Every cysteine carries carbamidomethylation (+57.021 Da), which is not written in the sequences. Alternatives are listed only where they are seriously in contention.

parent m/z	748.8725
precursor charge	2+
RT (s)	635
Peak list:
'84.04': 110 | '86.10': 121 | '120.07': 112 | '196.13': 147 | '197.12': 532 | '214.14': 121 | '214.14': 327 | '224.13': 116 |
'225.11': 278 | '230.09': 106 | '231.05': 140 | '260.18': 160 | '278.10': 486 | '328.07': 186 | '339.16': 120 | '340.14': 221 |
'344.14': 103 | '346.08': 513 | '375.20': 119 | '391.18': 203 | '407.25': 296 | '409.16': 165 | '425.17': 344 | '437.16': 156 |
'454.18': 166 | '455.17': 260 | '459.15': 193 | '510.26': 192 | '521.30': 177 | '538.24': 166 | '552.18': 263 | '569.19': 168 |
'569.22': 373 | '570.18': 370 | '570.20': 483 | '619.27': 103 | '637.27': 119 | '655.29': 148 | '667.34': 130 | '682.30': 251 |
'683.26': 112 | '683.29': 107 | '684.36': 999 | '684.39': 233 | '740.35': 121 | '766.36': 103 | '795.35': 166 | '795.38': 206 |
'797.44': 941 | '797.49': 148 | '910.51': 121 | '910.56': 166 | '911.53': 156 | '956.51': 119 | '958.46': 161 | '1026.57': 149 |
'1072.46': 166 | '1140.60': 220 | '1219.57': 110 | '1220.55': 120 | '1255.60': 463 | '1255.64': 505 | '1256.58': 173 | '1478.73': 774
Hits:
1. QLDDDIIYNFLK (90%)
Calculated mass: 1495.7559 Da
Mass error: -17.0 ppm
Share of listed intensity explained: 39%
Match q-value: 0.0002
Measured neutral mass: 1495.730 Da
What each peak is:
| m/z | ion |
|---|---|
| 339.16 | b3-H2O |
| 340.14 | b3-NH3 |
| 344.14 | int. LDD |
| 375.20 | int. NFL |
| 407.25 | y3 |
| 454.18 | b4-H2O |
| 455.17 | b4-NH3 |
| 521.30 | y4 |
| 569.22 | b5-H2O |
| 570.20 | b5-NH3 |
| 667.34 | y5-NH3 |
| 682.30 | b6-H2O |
| 684.36 | y5 |
| 795.38 | b7-H2O |
| 797.44 | y6 |
| 910.51 | y7 |
| 958.46 | b8-H2O |
| 1072.46 | b9-H2O |
| 1140.60 | y9 |
| 1255.60 | y10 |

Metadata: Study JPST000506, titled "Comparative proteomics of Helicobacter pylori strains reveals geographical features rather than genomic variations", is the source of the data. Sample details: organism: Helicobacter pylori. Peptides were produced with trypsin as the protease.